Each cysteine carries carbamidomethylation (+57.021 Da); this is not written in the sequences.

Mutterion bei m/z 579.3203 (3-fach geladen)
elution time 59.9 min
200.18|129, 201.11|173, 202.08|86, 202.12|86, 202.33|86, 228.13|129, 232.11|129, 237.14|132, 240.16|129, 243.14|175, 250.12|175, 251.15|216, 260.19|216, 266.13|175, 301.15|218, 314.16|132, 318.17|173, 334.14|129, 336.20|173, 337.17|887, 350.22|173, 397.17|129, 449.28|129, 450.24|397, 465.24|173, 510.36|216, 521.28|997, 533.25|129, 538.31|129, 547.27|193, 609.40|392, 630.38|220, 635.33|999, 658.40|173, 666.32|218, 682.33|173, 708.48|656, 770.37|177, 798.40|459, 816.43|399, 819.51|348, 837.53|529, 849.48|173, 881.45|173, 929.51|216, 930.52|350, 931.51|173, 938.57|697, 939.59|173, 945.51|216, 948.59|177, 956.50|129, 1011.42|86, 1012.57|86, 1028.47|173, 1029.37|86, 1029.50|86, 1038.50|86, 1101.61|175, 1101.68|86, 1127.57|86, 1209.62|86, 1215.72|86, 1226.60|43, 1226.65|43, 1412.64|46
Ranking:
- HGAAIANYTEVVHLLK: secure, 99%
PTMs: none
Molecular formula: C79H126N22O22
Calculated monoisotopic mass: 1734.9417 Da
Mass error: -1.5 ppm
Backbone bonds with an ion: 12 of 15
Precursor neutral mass: 1734.939 Da
Order not shown by the fragments: H1-A3, L15-K16
Fragment assignments: 237.14 int. VH; 260.19 y2; 266.13 b3; 318.17 b7++; 337.17 b4; 350.22 int. VHL; 449.28 int. VVHL; 450.24 b5; 521.28 b6; 609.40 y5; 635.33 b7; 682.33 b13++; 708.48 y6; 798.40 b8; 819.51 y7-H2O; 837.53 y7; 938.57 y8; 1028.47 b10; 1226.60 b12

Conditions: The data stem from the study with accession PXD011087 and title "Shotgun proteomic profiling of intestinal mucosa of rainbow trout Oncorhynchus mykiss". The sample was prepared from Oncorhynchus mykiss. Recorded for this sample: material: posterior intestinal mucosa; treatment: Yersinia ruckeri biotype 2 (A7959-11) bath exposure; time: 3 days post exposure; extract: FASP tryptic digest. Peptides were generated by digestion with trypsin. Analysis was carried out on TripleTOF 5600.